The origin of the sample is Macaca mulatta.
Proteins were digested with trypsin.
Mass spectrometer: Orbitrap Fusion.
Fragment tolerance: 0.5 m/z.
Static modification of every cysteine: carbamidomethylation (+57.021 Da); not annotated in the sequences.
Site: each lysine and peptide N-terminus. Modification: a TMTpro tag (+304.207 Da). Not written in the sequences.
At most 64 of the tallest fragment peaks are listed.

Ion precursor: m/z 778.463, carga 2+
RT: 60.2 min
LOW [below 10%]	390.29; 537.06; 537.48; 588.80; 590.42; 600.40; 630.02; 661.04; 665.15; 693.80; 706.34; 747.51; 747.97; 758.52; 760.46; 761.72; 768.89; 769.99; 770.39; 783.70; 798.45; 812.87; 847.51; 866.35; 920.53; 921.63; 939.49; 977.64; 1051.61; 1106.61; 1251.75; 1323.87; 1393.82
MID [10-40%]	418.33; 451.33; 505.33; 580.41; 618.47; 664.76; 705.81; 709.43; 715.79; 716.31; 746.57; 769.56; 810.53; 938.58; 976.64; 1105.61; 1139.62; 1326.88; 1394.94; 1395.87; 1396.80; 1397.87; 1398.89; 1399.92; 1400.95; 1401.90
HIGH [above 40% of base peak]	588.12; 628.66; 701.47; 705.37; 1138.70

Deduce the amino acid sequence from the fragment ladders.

For the precursor at m/z 778.463 in charge state 2+, the neutral mass is 1554.911 Da.

y series read C-terminus first; origin at water plus a proton (19.018):
y1 451.33: +432.31 = K(+304.21)
y2 580.41: +129.08 = E
y3 709.43: +129.02 = E
y4 810.53: +101.10 = T
y5 938.58: +128.05 = Q
y6 1051.61: +113.03 = L/I
y7 1138.70: +87.09 = S
Gap from the last y ion to MH+: 417.22 = L/I with the terminal +304.21

For the b series, read from the N-terminus and start from a proton (1.007):
b1 418.33: +417.32 = L/I with the terminal +304.21
b2 505.33: +87.00 = S
b3 618.47: +113.14 = L/I
b4 746.57: +128.10 = Q
b5 847.51: +100.94 = T
b6 976.64: +129.13 = E
b7 1105.61: +128.97 = E
From the last b ion to the whole peptide (MH+ - H2O): 432.30 = K(+304.21)

ISIQTEEK, calculated mass 1554.911 Da, is the peptide that was matched. The ladders do not distinguish L from I.

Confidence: 99%
Peaks accounted for:
mz,ion
451.33,y1
580.41,y2
709.43,y3
810.53,y4
938.58,y5
1051.61,y6
1138.70,y7
418.33,b1
505.33,b2
618.47,b3
746.57,b4
847.51,b5
976.64,b6
1105.61,b7
920.53,y5-H2O
921.63,y5-NH3
600.40,b3-H2O
390.29,a1
590.42,a3
769.56,p-H2O^2+
747.51,b4 iso1
939.49,y5 iso1
977.64,b6 iso1
1106.61,b7 iso1
1139.62,y7 iso1